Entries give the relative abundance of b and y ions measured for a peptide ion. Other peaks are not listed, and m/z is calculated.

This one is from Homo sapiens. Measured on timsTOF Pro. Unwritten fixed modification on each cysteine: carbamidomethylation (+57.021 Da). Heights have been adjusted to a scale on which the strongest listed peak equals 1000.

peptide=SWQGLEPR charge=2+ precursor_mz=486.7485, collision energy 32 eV
(274.12, 1000) b2;
(798.38, 842) b7;
(699.38, 803) y6;
(514.30, 750) y4;
(571.32, 684) y5

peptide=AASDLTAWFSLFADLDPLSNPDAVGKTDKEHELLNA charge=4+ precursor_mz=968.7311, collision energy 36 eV
(925.97, 1000) y17^2;
(969.48, 930) y18^2;
(1074.55, 853) y20^2;
(1132.06, 667) y21^2;
(630.31, 622) b7;
(1050.49, 583) b10;
(816.39, 577) b8;
(1354.70, 539) y12;
(1026.02, 532) y19^2;
(1246.12, 513) y23^2;
(317.18, 429) y3;
(1188.61, 429) y22^2;
(868.94, 423) y16^2;
(963.46, 423) b9;
(1281.64, 423) y24^2;
(585.29, 417) y10^2;
(345.14, 365) b4;
(458.22, 333) b5;
(559.27, 308) b6;
(1163.57, 308) b11;
(559.31, 256) y5;
(1310.64, 135) b12

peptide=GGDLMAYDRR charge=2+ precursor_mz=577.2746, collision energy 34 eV
(331.22, 1000) y2;
(680.35, 892) y5;
(230.08, 521) b3;
(609.31, 436) y4;
(474.20, 385) b5;
(446.25, 377) y3;
(343.16, 333) b4;
(811.39, 258) y6;
(545.24, 198) b6;
(823.33, 198) b8;
(979.43, 195) b9;
(924.47, 98) y7;
(708.30, 70) b7

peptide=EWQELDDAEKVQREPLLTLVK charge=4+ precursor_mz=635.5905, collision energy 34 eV
(598.87, 1000) y10^2;
(927.52, 611) y16^2;
(316.13, 565) b2;
(783.53, 527) y7;
(712.45, 489) y12^2;
(648.41, 359) y11^2;
(1196.74, 359) y10;
(984.06, 321) y17^2;
(1343.61, 69) b11

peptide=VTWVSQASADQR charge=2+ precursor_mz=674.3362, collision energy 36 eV
(576.27, 1000) y5;
(303.18, 696) y2;
(862.40, 652) y8;
(1147.55, 572) y10;
(486.27, 529) b4;
(775.37, 427) y7;
(489.24, 420) y4;
(647.31, 384) y6;
(961.47, 138) y9

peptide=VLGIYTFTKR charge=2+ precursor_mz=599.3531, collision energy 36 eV
(815.44, 1000) y6;
(383.27, 532) b4;
(985.55, 503) y8;
(551.33, 415) y4;
(1098.63, 327) y9;
(652.38, 304) y5